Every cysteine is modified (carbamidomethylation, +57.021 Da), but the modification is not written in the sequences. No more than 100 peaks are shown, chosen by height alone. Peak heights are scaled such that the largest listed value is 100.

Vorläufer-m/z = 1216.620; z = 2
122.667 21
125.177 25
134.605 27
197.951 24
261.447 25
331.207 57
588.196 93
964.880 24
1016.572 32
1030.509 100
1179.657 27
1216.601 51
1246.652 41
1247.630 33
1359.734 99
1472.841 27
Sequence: ITSAPDMEDILTESEIKLDGVR [90%]
Formula: C103H174N26O39S
Monoisotopic mass: 2431.2152 Da
Matched intensity: 71%
Cleavages seen: 6 of 21
Protein: Translin-associated protein X (TSNAX, Q99598)
Taxon: Homo sapiens
Precursor neutral mass: 2431.225 Da
Explained peaks: 331.207: y3 | 588.196: int(PDMED) | 1016.572: y9 | 1030.509: y18^2+ | 1216.601: precursor^2+ | 1246.652: y11 | 1359.734: y12 | 1472.841: y13

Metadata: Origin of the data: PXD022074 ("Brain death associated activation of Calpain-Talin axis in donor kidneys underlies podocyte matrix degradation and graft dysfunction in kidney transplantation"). Taxon: Homo sapiens. Conditions of this sample: run type: fraction series; material: kidney cortex biopsy, pooled; fraction: gel slice 17. Digested with trypsin. Measurements were performed with Q Exactive HF as the instrument.